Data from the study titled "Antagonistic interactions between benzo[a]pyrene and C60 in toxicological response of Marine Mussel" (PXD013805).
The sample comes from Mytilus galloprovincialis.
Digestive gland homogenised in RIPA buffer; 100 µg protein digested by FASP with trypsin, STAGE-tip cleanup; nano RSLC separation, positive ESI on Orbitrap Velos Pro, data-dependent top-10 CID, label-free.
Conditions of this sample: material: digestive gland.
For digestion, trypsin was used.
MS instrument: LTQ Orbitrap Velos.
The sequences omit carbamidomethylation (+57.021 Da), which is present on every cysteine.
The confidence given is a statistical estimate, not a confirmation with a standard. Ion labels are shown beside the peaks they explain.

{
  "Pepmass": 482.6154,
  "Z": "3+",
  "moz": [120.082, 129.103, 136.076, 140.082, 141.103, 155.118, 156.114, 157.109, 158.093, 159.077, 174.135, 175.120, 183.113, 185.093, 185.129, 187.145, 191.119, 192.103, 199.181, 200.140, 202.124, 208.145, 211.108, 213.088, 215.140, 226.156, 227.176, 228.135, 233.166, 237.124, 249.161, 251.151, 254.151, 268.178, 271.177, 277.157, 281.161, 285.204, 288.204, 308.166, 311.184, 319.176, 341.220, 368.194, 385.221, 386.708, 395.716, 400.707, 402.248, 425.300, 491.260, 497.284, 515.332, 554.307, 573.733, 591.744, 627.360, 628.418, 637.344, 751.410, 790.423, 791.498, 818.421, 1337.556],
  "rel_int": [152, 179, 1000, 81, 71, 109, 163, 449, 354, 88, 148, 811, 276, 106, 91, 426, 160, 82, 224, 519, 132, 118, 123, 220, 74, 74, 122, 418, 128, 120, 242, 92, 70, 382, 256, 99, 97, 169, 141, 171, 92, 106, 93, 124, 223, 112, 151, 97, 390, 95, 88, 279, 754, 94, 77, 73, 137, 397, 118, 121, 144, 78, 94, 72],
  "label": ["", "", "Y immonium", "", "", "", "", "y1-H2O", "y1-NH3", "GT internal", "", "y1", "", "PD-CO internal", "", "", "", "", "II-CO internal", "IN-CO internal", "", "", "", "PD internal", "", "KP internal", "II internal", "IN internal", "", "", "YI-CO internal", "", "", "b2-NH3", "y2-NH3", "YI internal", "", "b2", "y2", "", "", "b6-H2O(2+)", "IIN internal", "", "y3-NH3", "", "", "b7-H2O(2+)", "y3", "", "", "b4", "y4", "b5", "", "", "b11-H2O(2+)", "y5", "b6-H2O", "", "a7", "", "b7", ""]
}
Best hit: RKPDGTYIINLR (0.99)
Mods: none
Mass error: +6.4 ppm
Intensity explained: 67%
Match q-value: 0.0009
From protein: Small ribosomal subunit protein uS2 (MGAL_10B014739, A0A8B6EKC0)
Position in protein: 41-52
Observed mass: 1444.824 Da